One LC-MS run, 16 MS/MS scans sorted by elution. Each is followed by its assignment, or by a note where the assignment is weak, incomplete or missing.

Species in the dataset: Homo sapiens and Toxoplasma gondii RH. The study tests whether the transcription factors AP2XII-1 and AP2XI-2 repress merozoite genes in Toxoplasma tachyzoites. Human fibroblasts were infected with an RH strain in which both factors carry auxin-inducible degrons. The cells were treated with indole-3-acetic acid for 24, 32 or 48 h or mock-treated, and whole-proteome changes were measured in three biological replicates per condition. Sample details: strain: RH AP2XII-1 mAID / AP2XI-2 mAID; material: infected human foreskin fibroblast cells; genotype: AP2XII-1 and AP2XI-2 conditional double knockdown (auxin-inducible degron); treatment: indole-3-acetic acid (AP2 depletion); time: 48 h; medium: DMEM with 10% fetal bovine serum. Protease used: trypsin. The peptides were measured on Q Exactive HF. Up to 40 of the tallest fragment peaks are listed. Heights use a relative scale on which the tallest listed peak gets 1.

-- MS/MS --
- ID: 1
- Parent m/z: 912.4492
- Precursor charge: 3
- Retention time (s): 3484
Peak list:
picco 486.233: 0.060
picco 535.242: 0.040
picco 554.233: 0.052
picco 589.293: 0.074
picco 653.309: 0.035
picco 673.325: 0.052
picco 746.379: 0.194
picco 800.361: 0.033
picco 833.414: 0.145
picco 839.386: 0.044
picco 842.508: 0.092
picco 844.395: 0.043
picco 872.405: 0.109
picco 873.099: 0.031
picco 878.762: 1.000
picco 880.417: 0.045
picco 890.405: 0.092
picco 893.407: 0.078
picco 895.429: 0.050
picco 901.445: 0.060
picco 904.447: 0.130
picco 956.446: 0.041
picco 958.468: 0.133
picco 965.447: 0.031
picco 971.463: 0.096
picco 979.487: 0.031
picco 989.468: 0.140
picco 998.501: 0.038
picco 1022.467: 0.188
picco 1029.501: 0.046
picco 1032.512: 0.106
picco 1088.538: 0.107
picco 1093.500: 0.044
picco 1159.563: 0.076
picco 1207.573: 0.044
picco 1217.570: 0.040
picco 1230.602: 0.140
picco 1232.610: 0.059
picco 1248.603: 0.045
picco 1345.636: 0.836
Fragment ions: y8 (746.379), y9 (833.414), y10 (904.447), y11 (1032.512), y13 (1248.603), y14 (1345.636), y14²⁺ (673.325), b9 (890.405), b10 (989.468), b11 (1088.538), b12 (1159.563), b13 (1230.602), b9-H2O (872.405), b10-H2O (971.463), b10-H2O²⁺ (486.233)
Best candidate: FHSSGSVSTVVAASAPSEQASPASAGTSR at M+2 90%
Organism: Toxoplasma gondii

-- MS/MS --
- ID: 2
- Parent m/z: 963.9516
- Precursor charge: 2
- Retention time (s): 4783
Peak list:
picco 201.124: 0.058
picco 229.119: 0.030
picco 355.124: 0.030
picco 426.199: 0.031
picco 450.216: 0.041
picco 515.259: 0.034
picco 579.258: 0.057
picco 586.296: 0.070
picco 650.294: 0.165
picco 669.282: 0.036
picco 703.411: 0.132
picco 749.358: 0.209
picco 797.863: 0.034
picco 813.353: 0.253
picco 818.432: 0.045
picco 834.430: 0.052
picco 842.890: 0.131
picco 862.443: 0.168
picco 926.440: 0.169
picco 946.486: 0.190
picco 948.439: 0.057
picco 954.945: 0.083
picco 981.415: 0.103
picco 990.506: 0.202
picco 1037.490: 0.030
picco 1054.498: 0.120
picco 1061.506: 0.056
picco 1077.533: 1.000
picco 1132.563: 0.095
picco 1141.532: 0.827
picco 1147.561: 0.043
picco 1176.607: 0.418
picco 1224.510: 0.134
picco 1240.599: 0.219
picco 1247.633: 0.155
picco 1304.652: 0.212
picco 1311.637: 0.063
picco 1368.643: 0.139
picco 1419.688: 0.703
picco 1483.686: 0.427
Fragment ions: y4 (450.216), y5 (579.258), y6 (650.294), y7 (813.353), y8 (926.440), y9 (1054.498), y10 (1141.532), y11 (1240.599), y12 (1311.637), y14 (1483.686), b2 (229.119), y5-CH4SO (515.259), y6-CH4SO (586.296), y7-CH4SO (749.358), y8-CH4SO (862.443), y9-CH4SO (990.506), y10-CH4SO (1077.533), y11-CH4SO (1176.607), y12-CH4SO (1247.633), y13-CH4SO (1304.652), y14-CH4SO (1419.688), y15-NH3²⁺ (797.863), b4-H2O (426.199), b7-H2O (669.282), a2 (201.124), parent-H2O²⁺ (954.945)
Best candidate: DISQN[Deamidated]GAVSQLYAEM[Oxidation]AGR 99%
Organism: Toxoplasma gondii

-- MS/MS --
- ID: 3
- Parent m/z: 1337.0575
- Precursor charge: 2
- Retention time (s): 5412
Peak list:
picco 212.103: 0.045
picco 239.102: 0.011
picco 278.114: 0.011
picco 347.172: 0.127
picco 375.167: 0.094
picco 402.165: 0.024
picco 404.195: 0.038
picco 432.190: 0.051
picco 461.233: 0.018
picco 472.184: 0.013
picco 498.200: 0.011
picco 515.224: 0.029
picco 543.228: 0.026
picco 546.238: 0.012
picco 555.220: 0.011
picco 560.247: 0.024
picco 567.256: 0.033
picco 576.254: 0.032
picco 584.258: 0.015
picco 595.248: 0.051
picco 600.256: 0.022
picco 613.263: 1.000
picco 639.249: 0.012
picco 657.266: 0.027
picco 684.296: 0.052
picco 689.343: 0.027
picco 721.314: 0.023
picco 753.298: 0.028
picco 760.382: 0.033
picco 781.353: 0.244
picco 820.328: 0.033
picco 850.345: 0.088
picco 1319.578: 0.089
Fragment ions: y2 (239.102), y3 (402.165), y6 (613.263), y7 (684.296), y8 (781.353), b3 (278.114), b4 (375.167), b6 (560.247), b5-NH3 (472.184), b8-NH3 (657.266), b9-NH3 (820.328), a4 (347.172), PN internal (212.103), YGNP internal (432.190)
Best candidate: YGGPNAGGYNTGYNN[Deamidated]GYGNPAPGGYGY 45%; alternatively YGGPNAGGYNTGYNNGYGNPAPGGYGY at M+1 15%; alternatively YGGPNAGGYNTGYN[Deamidated]NGYGNPAPGGYGY 10%; alternatively YGGPNAGGYN[Deamidated]TGYNNGYGNPAPGGYGY 5%
The 1 Da shift has two readings: isotope or deamidation.

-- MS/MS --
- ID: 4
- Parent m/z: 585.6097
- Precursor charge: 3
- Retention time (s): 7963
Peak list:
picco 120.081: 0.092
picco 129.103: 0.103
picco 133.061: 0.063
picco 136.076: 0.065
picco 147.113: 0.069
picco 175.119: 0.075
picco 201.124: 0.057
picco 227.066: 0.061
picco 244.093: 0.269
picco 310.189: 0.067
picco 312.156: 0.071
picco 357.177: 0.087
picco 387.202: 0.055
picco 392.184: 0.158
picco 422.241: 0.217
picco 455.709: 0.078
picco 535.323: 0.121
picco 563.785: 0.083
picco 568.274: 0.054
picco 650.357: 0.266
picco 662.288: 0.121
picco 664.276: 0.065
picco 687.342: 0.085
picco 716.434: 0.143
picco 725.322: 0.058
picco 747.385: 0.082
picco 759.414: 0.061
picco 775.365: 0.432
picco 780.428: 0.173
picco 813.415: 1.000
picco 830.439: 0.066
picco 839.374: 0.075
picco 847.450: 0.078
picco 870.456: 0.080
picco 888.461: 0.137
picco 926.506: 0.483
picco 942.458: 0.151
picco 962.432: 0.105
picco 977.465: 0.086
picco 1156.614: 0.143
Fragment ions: y1 (147.113), y6 (775.365), y8 (977.465), b3 (357.177), b5 (664.276), y1-H2O (129.103), b8-NH3 (962.432), a2 (201.124), immonium F (120.081)
Best candidate: VEQFC[Carbamidomethyl]ITTPEESWK at M+1 85%
Organism: Toxoplasma gondii

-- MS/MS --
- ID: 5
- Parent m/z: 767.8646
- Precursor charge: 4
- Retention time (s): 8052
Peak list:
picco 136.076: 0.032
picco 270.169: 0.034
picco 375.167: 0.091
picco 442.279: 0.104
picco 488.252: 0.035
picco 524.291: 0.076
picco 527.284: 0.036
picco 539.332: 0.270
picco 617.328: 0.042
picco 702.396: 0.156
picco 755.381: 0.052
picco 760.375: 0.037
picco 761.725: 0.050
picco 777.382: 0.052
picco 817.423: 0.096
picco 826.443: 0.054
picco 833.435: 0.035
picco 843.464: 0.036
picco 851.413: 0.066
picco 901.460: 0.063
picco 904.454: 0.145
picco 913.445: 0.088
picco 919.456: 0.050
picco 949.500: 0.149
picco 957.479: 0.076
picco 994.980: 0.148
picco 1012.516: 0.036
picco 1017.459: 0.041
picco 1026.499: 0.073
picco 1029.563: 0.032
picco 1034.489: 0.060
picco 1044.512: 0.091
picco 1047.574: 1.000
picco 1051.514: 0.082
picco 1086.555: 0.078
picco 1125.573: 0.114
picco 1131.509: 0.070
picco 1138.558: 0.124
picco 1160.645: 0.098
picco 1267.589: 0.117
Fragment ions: y4 (442.279), y5 (539.332), y5²⁺ (270.169), y6 (702.396), y7 (817.423), y8 (904.454), y9 (1051.514), y10 (1138.558), y11 (1267.589), y24³⁺ (913.445), y9-NH3 (1034.489), immonium Y (136.076)
Best candidate: SGDAAIVDM[Oxidation]VPGK[Carbamidomethyl]PMC[Carbamidomethyl]VESFSDYPPLGR 30%

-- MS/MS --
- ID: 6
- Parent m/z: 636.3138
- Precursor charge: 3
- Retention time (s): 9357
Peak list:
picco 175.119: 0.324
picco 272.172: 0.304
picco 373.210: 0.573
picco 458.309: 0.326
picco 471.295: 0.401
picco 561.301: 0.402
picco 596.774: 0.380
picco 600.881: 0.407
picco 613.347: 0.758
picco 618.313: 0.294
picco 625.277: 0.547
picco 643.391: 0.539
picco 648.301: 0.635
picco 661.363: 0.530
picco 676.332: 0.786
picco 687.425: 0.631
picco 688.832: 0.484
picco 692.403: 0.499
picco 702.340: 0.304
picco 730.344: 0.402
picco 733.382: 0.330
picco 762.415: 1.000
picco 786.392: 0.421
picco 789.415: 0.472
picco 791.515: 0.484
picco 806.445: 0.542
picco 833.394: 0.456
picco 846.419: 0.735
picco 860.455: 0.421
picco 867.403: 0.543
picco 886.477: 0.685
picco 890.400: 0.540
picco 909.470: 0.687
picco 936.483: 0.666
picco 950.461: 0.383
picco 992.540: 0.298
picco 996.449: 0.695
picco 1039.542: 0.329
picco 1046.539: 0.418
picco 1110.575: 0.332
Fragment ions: y1 (175.119), y5 (661.363), y6 (762.415), b5 (625.277), b7 (867.403), b8 (996.449)
Best candidate: C[Carbamidomethyl]LHDVLEEFTEQTKR at M+2 90%
Organism: Toxoplasma gondii

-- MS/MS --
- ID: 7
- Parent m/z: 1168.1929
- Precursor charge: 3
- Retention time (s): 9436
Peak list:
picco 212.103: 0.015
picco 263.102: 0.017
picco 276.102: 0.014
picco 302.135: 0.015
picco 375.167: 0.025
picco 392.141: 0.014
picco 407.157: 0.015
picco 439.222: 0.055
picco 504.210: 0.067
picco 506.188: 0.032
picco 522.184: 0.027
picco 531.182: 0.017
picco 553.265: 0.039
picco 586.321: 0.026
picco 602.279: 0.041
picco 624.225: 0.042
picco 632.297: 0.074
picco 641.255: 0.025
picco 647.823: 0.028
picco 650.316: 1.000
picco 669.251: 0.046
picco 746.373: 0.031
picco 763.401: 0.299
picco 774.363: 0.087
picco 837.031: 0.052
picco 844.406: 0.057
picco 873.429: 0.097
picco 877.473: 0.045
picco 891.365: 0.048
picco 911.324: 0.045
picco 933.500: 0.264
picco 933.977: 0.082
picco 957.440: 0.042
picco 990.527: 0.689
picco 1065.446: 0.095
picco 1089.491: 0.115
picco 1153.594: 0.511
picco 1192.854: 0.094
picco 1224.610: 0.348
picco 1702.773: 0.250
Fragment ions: y3 (439.222), y4 (553.265), y5 (650.316), y6 (763.401), y8 (933.500), y9 (990.527), y10 (1153.594), y11 (1224.610), b2 (263.102), b3 (392.141), b4 (506.188), b5 (669.251), y5-H2O (632.297), y6-NH3 (746.373), b7-NH3 (911.324), a5 (641.255), PN internal (212.103), TEA internal (302.135), PNY internal (375.167), ENY internal (407.157), PNYE internal (504.210), DENY internal (522.184)
Best candidate: FDENYC[Carbamidomethyl]VTADKTDAAVSC[Carbamidomethyl]TEAYGGILPNYEK at M+1 90%
Organism: Toxoplasma gondii

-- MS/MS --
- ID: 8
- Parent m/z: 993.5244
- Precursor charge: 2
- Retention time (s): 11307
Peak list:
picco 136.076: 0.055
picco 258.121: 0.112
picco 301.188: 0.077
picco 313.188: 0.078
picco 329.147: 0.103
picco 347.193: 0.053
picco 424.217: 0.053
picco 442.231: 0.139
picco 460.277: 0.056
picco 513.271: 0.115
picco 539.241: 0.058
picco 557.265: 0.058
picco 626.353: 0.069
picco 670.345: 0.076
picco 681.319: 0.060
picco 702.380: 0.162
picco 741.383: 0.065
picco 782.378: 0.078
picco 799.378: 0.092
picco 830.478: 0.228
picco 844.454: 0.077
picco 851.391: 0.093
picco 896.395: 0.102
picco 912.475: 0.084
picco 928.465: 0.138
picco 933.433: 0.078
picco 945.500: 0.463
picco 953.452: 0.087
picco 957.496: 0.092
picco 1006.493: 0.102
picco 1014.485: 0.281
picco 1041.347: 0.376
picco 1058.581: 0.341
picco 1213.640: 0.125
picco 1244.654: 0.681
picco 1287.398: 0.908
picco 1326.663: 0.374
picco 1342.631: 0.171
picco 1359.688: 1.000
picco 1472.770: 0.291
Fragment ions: y3 (347.193), y4 (460.277), y6 (702.380), y7 (830.478), y8 (945.500), y9 (1058.581), y10 (1244.654), y11 (1359.688), y12 (1472.770), y16²⁺ (957.496), b3 (313.188), b4 (442.231), b5 (513.271), b6 (626.353), b7 (741.383), y8-NH3 (928.465), b4-H2O (424.217), QEA internal (329.147)
Best candidate: AIQEALDWLDKNQLAEK at M+1 99%
Organism: Toxoplasma gondii

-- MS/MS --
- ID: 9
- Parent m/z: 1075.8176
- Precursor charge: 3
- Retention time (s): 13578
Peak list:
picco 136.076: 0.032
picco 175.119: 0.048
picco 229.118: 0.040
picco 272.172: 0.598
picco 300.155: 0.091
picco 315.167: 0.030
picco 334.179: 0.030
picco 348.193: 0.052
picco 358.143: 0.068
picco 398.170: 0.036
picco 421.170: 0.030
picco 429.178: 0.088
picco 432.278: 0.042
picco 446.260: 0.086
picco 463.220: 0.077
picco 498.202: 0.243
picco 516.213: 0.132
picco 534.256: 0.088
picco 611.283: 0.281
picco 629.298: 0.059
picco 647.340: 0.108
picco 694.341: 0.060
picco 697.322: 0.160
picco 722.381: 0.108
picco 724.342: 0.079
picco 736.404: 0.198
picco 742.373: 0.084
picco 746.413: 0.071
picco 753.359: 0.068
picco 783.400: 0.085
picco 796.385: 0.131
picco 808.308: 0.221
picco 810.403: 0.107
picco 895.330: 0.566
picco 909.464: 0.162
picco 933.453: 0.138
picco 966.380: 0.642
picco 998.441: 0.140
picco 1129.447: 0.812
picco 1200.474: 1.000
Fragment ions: y1 (175.119), y2 (272.172), y6 (808.308), y7 (895.330), y8 (966.380), y9 (1129.447), y10 (1200.474), b2 (229.118), b3 (300.155), b6 (647.340), b7 (810.403), b8 (909.464), AYV internal (334.179), AIY internal (348.193), YAY internal (398.170), DAIY internal (463.220), immonium Y (136.076)
Best candidate: LDAIYAYVLETQEGENDVAYASC[Carbamidomethyl]C[Carbamidomethyl]TDPR at M+2 85%
Organism: Toxoplasma gondii

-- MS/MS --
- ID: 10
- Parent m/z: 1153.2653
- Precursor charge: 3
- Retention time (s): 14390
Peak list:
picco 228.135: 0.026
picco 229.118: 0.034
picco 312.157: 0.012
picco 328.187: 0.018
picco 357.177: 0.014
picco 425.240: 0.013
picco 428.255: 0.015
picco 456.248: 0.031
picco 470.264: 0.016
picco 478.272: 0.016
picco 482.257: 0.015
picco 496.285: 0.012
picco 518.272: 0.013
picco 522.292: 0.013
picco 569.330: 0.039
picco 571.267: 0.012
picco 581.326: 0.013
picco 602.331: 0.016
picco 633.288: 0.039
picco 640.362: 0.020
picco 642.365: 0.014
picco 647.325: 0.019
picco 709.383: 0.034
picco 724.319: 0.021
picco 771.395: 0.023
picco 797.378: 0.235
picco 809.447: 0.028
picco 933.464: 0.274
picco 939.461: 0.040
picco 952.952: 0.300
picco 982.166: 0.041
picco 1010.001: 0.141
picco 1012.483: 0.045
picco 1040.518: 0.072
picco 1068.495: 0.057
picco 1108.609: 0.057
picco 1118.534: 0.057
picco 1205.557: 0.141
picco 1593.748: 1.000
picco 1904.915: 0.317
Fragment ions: y7 (933.464), y9 (1118.534), y13 (1593.748), y13²⁺ (797.378), y16 (1904.915), y16²⁺ (952.952), b2 (229.118), b3 (328.187), b4 (456.248), b5 (569.330), b6 (640.362), b7-H2O (709.383), VQ internal (228.135), PVD internal (312.157), EVQ internal (357.177), LPVD internal (425.240), EVQI internal (470.264)
Best candidate: VEVQIASLQSVQGVLPVDPYQSNAPFC[Carbamidomethyl]RPEK at M+2 90%

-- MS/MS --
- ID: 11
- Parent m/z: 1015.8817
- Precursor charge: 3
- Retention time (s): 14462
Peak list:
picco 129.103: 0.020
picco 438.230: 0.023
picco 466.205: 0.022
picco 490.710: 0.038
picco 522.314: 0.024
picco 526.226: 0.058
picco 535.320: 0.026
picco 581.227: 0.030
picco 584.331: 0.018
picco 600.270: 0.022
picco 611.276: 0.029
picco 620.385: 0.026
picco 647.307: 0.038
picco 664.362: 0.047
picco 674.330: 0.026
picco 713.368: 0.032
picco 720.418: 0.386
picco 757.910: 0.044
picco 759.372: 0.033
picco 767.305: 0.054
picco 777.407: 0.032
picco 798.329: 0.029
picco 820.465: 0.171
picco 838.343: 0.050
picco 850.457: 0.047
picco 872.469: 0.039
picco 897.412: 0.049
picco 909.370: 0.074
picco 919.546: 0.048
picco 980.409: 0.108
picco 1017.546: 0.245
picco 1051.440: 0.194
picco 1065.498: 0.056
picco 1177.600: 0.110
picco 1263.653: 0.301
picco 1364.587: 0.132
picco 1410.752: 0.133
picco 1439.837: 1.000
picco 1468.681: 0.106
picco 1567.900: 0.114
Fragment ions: y4 (438.230), y8 (820.465), y15 (1439.837), y15²⁺ (720.418), y16 (1567.900), b4 (466.205), b5 (581.227), b7 (767.305), b8 (838.343), b9 (909.370), b10 (980.409), b10²⁺ (490.710), b11 (1051.440), b11²⁺ (526.226), b13²⁺ (611.276), y1-H2O (129.103)
Best candidate: AEHQDADAAAALGAALKPPGGLVVPTLAYGAK at M+2 90%

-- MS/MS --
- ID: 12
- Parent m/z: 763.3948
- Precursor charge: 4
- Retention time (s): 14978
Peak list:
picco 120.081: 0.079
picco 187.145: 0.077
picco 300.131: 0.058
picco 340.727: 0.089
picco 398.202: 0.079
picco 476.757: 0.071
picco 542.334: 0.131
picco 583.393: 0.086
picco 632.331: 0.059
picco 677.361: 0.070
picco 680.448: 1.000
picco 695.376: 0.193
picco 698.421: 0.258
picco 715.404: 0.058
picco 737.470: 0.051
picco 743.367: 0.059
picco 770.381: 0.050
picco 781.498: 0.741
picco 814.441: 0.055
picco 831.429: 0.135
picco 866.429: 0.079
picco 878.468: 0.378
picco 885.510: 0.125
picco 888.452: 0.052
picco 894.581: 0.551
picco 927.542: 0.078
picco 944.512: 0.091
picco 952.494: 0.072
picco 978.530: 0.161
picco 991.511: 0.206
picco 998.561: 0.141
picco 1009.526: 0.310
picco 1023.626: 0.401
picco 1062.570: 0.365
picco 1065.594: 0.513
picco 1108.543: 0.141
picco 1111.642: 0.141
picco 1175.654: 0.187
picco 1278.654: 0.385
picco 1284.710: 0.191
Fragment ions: y5 (632.331), y8 (991.511), y9 (1062.570), y10 (1175.654), y21³⁺ (770.381), b9 (878.468), y7-CH4SO (814.441), y9-CH4SO (998.561), y10-CH4SO (1111.642), a2 (187.145)
Best candidate: TIAAEAALHAIGEEDPEGVLALM[Oxidation]VDDVKR at M+1 60%

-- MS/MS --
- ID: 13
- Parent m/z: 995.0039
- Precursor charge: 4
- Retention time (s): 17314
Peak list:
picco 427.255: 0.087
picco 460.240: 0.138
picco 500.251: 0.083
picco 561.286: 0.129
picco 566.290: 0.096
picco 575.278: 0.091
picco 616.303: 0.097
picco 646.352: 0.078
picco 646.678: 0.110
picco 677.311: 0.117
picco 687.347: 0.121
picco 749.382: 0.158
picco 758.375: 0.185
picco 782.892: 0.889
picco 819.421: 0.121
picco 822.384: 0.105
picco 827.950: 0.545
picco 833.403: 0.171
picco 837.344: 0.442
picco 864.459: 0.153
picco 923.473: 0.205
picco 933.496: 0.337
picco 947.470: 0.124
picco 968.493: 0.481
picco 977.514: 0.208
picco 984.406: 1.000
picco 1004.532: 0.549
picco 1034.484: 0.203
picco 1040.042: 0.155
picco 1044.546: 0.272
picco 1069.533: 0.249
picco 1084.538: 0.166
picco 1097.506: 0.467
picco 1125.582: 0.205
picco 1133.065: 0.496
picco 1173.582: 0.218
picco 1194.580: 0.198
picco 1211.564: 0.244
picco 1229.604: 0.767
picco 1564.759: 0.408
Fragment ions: y6 (677.311), y7 (837.344), y8 (984.406), y9 (1097.506), b8 (864.459), b16²⁺ (827.950), b18²⁺ (933.496), b19³⁺ (646.352), b20²⁺ (1004.532), b21²⁺ (1040.042), b16-NH3²⁺ (819.421), b23-NH3²⁺ (1125.582)
Best candidate: LADSLLHNPVHISIGSPNAAATSIEQELLFC[Carbamidomethyl]TNEEGK at M+1 90%

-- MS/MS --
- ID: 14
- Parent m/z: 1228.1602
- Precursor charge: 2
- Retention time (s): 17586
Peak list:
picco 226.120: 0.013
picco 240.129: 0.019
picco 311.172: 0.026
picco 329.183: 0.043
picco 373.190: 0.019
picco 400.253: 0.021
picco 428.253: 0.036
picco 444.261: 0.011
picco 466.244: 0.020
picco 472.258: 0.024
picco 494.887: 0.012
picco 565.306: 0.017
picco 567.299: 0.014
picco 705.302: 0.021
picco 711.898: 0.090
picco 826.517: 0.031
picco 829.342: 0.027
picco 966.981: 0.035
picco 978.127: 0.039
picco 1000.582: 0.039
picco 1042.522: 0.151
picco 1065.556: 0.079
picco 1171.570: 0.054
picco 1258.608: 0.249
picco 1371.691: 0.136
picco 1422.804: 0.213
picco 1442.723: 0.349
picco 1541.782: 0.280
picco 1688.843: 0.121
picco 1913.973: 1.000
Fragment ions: y3 (466.244), y4 (565.306), y8 (1042.522), y9 (1171.570), y10 (1258.608), y11 (1371.691), y12 (1442.723), y13 (1541.782), y14 (1688.843), y16 (1913.973), b3 (329.183), b4 (428.253), b3-H2O (311.172), a4 (400.253), PQ internal (226.120)
Best candidate: VTQVLPQFVALSESYVQVYQR at M+1 99%
Organism: Toxoplasma gondii

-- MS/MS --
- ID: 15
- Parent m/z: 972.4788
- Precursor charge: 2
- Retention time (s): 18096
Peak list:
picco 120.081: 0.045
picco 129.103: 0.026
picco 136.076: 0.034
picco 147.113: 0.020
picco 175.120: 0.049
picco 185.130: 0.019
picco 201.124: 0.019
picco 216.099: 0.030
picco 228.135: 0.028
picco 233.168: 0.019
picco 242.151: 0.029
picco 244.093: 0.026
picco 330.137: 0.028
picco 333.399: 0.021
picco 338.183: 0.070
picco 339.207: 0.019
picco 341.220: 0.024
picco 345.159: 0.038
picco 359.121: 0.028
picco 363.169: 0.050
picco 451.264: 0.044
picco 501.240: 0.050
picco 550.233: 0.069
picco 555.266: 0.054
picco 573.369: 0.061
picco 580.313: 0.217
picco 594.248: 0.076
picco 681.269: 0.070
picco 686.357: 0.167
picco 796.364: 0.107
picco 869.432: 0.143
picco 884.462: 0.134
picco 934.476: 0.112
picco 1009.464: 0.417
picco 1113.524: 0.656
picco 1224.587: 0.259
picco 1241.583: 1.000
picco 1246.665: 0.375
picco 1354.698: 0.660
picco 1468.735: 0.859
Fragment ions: y1 (175.120), y2 (338.183), y3 (451.264), y4 (580.313), y8 (1113.524), y9 (1241.583), y11 (1468.735), b2 (216.099), b3 (363.169), y7-NH3 (1009.464), b3-H2O (345.159), b6-NH3 (686.357), LN internal (228.135), LQ internal (242.151), LNL internal (341.220), immonium F (120.081), immonium Y (136.076)
Best candidate: QSFLNLQSW[Dioxidation]LDEIYR 85%
Organism: Toxoplasma gondii

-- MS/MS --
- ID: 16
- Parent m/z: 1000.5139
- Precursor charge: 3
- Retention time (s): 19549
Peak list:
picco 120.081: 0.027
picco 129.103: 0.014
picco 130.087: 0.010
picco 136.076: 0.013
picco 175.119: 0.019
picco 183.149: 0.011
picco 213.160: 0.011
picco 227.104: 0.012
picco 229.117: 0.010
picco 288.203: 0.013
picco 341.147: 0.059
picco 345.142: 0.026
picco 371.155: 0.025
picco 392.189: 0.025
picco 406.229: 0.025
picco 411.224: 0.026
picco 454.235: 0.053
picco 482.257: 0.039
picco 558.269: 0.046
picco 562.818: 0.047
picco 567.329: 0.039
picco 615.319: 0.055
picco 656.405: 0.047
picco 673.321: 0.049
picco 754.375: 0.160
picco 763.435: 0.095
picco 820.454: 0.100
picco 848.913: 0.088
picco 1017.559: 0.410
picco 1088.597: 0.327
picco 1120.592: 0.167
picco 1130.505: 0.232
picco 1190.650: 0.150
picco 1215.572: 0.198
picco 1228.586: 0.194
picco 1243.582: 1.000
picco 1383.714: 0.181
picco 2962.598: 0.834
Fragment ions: y4 (406.229), y10 (1017.559), y11 (1088.597), b9 (1130.505), b10 (1243.582), b14²⁺ (848.913), y1-H2O (129.103), y1-NH3 (130.087), VL internal (213.160), PE internal (227.104), VE internal (229.117), PEN internal (341.147)
Best candidate: EEETRVEEQLPENLLTAGLNDVLTASK at M+1 60%